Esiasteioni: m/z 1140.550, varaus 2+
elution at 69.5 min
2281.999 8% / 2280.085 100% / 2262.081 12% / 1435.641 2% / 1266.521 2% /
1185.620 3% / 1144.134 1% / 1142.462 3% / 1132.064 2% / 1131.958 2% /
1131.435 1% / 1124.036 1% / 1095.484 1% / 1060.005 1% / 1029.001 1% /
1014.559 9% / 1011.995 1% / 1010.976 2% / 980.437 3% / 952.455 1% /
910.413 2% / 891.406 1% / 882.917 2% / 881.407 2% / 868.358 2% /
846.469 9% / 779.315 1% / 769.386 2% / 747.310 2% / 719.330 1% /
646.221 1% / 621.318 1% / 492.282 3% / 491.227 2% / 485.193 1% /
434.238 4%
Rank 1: TSAFLTC(+57.02)QADGNPAPTTITWK (highly likely)
Elemental formula: C100H154N26O33S
Monoisotopic mass: 2279.0892 Da
Bond coverage: 7 of 20
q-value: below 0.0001
Observed mass: 2279.085 Da
Order not fixed by the main ion series: T1-A3, F4-T6, C7-A9, G11-N12, P13-A14, P15-I18, T19-K21
What each peak is:
2281.999 8% <?> / 2280.085 100% <parent+> / 2262.081 12% <?> / 1435.641 2% <?> / 1266.521 2% <b12+> /
1185.620 3% <y11+> / 1144.134 1% <?> / 1142.462 3% <?> / 1132.064 2% <?> / 1131.958 2% <?> /
1131.435 1% <?> / 1124.036 1% <?> / 1095.484 1% <b10+> / 1060.005 1% <?> / 1029.001 1% <?> /
1014.559 9% <y9+> / 1011.995 1% <?> / 1010.976 2% <y18++> / 980.437 3% <b9+> / 952.455 1% <a9+> /
910.413 2% <?> / 891.406 1% <b8-H2O+> / 882.917 2% <?> / 881.407 2% <?> / 868.358 2% <?> /
846.469 9% <y7+> / 779.315 1% <?> / 769.386 2% <?> / 747.310 2% <?> / 719.330 1% <?> /
646.221 1% <?> / 621.318 1% <b6+> / 492.282 3% <?> / 491.227 2% <?> / 485.193 1% <?> /
434.238 4% <y3+>

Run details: The digesting enzyme was trypsin. Measured on timsTOF Pro.